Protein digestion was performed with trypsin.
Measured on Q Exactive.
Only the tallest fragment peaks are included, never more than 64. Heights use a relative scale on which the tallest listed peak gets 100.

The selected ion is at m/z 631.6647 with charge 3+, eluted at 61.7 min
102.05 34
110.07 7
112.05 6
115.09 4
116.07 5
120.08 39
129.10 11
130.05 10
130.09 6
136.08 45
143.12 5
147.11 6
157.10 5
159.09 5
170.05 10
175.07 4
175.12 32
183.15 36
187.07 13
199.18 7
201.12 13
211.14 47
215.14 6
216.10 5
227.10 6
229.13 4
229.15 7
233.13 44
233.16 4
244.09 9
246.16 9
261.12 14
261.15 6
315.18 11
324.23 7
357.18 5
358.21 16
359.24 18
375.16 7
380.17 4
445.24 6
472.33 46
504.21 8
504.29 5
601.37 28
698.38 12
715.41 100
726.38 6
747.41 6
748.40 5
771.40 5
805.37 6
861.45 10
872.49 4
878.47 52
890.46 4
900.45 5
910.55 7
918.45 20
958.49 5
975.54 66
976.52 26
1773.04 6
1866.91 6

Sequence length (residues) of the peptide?
It contains 17 residues.

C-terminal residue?
Arginine [R].

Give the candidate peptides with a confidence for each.
LPIFSSSGEPYNELLAR [confident, 99%]

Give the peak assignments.
| m/z | ion |
|---|---|
| 175.12 | y1 +R |
| 246.16 | y2 +A |
| 359.24 | y3 +L |
| 472.33 | y4 +L |
| 601.37 | y5 +E |
| 715.41 | y6 +N |
| 358.21 | y6++ |
| 878.47 | y7 +Y |
| 975.54 | y8 +P |
| 890.46 | y16++ |
| 211.14 | b2 +LP |
| 324.23 | b3 +I |
| 918.45 | b9 |
| 229.13 | y2-NH3 |
| 698.38 | y6-NH3 |
| 861.45 | y7-NH3 |
| 958.49 | y8-NH3 |
| 771.40 | b8-H2O |
| 900.45 | b9-H2O |
| 183.15 | a2 |
| 175.07 | int. SS |
| 187.07 | int. GE |
| 216.10 | int. NE-CO |
| 227.10 | int. EP |
| 233.13 | int. PY-CO |
| 244.09 | int. NE |
| 261.12 | int. PY |
| 357.18 | int. NEL |
| 375.16 | int. PYN |
| 445.24 | int. PIFS |
| 504.21 | int. EPYN |
| 120.08 | immonium F |
| 136.08 | immonium Y |

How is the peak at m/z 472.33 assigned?
m/z 472.33 = y4; the last 4 residues (LLAR), charge 1+.